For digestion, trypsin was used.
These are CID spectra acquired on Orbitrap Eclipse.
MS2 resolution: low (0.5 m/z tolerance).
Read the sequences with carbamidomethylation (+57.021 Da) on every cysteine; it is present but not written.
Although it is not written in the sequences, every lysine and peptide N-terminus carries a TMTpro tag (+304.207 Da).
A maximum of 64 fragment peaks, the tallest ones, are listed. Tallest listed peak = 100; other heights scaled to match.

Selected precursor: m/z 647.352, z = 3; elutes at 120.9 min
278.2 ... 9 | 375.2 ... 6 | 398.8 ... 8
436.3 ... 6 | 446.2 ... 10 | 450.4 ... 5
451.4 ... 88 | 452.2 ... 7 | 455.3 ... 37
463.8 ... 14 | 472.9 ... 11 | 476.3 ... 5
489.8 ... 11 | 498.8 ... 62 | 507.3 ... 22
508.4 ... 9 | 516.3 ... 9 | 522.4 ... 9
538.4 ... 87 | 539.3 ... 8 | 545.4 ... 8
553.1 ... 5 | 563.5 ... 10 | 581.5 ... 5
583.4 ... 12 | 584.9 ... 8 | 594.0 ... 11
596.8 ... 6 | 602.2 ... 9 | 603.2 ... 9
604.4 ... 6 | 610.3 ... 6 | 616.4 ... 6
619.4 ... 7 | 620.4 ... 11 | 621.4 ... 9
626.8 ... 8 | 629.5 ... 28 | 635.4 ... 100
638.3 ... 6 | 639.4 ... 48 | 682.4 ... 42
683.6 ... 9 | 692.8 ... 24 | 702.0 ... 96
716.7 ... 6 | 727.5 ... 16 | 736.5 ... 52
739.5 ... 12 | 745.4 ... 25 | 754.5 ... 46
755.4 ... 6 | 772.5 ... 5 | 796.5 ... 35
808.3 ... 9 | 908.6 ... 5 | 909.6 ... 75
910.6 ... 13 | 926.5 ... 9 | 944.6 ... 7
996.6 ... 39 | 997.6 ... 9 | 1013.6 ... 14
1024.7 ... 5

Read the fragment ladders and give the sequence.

The precursor is at m/z 647.352, its charge is 3+, and its neutral mass is 1939.034 Da.

We read the y series from the C-terminus, starting from water plus a proton (19.018):
y1 451.4: +432.4 = K(+304.21)
y2 538.4: +87.0 = S
y3 639.4: +101.0 = T
y4 754.5: +115.1 = D
y ion 944.6: +190.1 = an unassigned stretch
The whole peptide (MH+) lies 995.4 above the last y ion, matching an unassigned stretch

b series, N-terminal residue first, counted from a proton (1.007):
b1 436.3: +435.3 = M with the terminal +304.21
b2 583.4: +147.1 = F
b3 682.4: +99.0 = V
b4 739.5: +57.1 = G
b5 796.5: +57.0 = G
b6 909.6: +113.1 = L/I
b7 996.6: +87.0 = S

Sequence with mass gaps: MFVGGLS[190.1]DTSK. Each L may be isoleucine.

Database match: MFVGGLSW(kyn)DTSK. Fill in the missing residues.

- W(kyn): calculated 190.074, observed 190.1
Peptide mass: 1939.037 Da (calculated).

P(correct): 90%
Annotated peaks: 702.0 is b10^2; 451.4 is y1; 538.4 is y2; 909.6 is b6; 498.8 is b7^2; 736.5 is b11-18^2 or y4-18; 639.4 is y3; 754.5 is y4; 682.4 is b3; 996.6 is b7; 455.3 is b6^2; 796.5 is b5; 745.4 is b11^2; 507.3 is y6-18^2; 1013.6 is y6-18; 910.6 is b6 iso1; 583.4 is b2; 739.5 is b4; 489.8 is b7-18^2; 594.0 is b8^2; 472.9 is y5^2; 926.5 is y5-18; 997.6 is b7 iso1; 516.3 is y6^2; 584.9 is b8-18^2; 539.3 is y2 iso1; 944.6 is y5; 452.2 is y1 iso1; 755.4 is y4 iso1; 436.3 is b1